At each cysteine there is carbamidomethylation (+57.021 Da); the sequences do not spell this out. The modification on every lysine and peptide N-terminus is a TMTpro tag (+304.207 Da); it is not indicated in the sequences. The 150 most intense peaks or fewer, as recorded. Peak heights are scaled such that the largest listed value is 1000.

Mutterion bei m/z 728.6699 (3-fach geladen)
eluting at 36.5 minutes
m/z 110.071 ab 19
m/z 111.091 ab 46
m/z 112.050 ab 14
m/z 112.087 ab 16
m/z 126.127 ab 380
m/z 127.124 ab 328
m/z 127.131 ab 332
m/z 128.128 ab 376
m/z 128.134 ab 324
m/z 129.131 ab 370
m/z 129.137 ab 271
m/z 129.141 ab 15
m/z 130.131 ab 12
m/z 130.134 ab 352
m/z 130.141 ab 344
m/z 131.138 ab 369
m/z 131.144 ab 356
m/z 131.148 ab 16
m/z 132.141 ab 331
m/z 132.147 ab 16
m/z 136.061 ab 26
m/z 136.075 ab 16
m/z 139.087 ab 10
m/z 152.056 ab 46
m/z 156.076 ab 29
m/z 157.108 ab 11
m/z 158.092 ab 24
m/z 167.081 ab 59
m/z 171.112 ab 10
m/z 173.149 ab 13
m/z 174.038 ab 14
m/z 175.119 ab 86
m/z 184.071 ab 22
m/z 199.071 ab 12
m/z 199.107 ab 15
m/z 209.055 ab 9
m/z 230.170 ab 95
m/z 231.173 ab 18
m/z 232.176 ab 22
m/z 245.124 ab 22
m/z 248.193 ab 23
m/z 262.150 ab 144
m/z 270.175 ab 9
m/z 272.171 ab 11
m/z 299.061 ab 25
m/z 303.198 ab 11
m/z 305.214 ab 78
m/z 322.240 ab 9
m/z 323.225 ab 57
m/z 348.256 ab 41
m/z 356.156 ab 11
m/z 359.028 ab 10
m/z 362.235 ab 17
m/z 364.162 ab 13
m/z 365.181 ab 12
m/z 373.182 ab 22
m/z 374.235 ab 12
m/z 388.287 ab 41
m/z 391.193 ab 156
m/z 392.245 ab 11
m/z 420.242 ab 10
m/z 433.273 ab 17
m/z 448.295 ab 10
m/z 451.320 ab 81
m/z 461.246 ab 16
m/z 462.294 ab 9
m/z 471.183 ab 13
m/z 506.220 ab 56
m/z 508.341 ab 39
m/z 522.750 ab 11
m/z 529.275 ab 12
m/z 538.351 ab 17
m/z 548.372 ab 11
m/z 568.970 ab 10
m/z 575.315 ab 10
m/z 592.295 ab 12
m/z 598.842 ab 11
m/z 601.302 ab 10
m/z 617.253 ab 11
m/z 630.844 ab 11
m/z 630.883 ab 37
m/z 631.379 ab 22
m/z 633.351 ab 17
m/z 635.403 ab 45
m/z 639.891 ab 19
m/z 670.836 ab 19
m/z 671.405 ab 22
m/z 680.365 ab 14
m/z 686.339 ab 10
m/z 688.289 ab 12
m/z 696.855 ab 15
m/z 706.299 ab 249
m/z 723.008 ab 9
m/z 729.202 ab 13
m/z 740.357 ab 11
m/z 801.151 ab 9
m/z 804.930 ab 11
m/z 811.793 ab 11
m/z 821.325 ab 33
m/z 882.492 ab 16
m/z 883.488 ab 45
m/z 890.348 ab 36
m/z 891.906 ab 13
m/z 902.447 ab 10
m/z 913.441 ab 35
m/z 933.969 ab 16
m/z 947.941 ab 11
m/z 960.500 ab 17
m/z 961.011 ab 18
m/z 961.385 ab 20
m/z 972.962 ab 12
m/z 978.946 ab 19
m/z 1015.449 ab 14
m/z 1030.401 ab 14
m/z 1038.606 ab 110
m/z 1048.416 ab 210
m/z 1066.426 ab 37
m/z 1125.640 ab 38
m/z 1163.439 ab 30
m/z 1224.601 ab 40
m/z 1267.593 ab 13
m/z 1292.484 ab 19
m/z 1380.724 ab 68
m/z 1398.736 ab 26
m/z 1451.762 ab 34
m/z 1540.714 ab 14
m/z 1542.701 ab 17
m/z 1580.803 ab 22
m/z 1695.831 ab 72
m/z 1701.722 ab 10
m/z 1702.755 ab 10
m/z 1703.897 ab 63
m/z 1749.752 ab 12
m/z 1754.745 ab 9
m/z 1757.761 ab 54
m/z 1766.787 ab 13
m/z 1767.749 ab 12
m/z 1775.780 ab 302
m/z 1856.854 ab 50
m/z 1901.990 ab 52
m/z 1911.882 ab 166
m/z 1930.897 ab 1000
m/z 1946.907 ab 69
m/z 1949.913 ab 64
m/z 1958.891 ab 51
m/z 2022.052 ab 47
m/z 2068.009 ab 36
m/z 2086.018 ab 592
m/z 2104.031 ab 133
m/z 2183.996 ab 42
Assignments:
126.13	reporter ion
128.13	reporter ion
129.13	reporter ion
131.14	reporter ion
131.14	reporter ion
130.13	reporter ion
130.14	reporter ion
127.13	reporter ion
132.14	reporter ion
127.12	reporter ion
128.13	reporter ion
129.14	reporter ion
706.30	y6
1048.42	y10-H3PO4
391.19	y3
262.15	y2
1038.61	b4
175.12	y1
305.21	tag ion
1695.83	b11-H3PO4
1380.72	b8-H3PO4
506.22	y4
2184.00	parent
1125.64	b5
890.35	y8-H3PO4
1451.76	b9-H3PO4
821.33	y7
1163.44	y11-H3PO4
158.09	y1-NH3
1580.80	b10-H3PO4
245.12	y2-NH3
373.18	y3-H2O
961.39	y9-H3PO4
1292.48	y12-H3PO4
362.24	b1
633.35	b7-H3PO4++
131.15	reporter ion
132.15	reporter ion
112.09	immonium R-NH3
129.14	reporter ion
130.13	reporter ion
688.29	y6-H2O
598.84	b6++
617.25	y5-H2O
157.11	y1-H2O
462.29	b3++
Top candidate: GKEDSAS[Phospho]DAEDESR
How sure: near certain, 99%
Modifications: phosphorylation on S7
Elemental formula: C72[13C]14H141N20[15N]4O39P
Calculated mass: 2182.9876 Da
Error: +0.1 ppm
Explained intensity: 57%
Organism: Mus musculus
Observed mass: 2182.988 Da

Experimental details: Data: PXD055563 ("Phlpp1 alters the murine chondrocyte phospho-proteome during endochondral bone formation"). Derived from Mus musculus. Experimental condition: material: chondrocytes; extract: phosphopeptide enriched (Fe-NTA); fraction: 11. Digested with trypsin. Analysis was carried out on Orbitrap Fusion Lumos.